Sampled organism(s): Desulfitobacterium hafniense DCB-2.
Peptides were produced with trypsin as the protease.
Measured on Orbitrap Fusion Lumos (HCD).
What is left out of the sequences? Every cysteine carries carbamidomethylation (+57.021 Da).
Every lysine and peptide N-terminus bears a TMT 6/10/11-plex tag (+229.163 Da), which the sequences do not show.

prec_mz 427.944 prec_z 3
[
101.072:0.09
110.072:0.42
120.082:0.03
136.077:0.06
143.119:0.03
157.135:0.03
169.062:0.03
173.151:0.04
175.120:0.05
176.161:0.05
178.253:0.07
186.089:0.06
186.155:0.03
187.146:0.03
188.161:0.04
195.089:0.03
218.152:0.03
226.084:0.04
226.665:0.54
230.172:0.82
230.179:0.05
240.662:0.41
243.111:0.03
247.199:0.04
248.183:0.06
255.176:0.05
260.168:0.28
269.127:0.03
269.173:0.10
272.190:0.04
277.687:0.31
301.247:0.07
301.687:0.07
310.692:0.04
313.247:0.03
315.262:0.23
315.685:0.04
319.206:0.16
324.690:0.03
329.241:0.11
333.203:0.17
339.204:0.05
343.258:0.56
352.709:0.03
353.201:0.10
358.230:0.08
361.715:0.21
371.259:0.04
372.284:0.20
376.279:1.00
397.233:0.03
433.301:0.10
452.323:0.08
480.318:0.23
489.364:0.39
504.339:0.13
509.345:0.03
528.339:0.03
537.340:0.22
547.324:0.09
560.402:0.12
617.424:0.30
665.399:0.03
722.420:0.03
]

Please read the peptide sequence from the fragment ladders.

The precursor at m/z 427.944, charge 3+, has a neutral mass of 1280.810 Da.

Reading the y ions from the C-terminus, with water plus a proton (19.018) as the start:
y1 376.279: +357.261 = K(+229.16)
y2 489.364: +113.085 = L/I
y3 560.402: +71.038 = A
y4 617.424: +57.022 = G
MH+ minus the last y ion: 664.39 = an unresolved gap

b series, read from the N-terminus, starting from a proton (1.007):
b1 343.258: +342.251 = L/I with the terminal +229.16
b2 480.318: +137.060 = H
b3 537.340: +57.022 = G
b4 665.399: +128.059 = Q
b5 722.420: +57.021 = G
What is left from the last b ion to MH+ less water: 541.39 = an unresolved gap

It matches LHGQGALK, which is 1280.797 Da by calculation. Telling L from I takes more than these masses.

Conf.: 99%
Peaks accounted for:
101.07	Q immonium
110.07	H immonium
186.09	GQ internal
195.09	HG internal
230.17	tag ion
240.66	b2(2+)
243.11	GQG internal
260.17	b3-18(2+)
269.17	b3(2+)
272.19	y3-17(2+)
315.26	a1
324.69	b4-17(2+)
333.20	b4(2+)
343.26	b1
352.71	b5-18(2+)
353.20	b5-17(2+)
361.72	b5(2+)
376.28	y1
397.23	b6(2+)
452.32	a2
480.32	b2
489.36	y2
509.35	a3
537.34	b3
560.40	y3
617.42	y4
665.40	b4
722.42	b5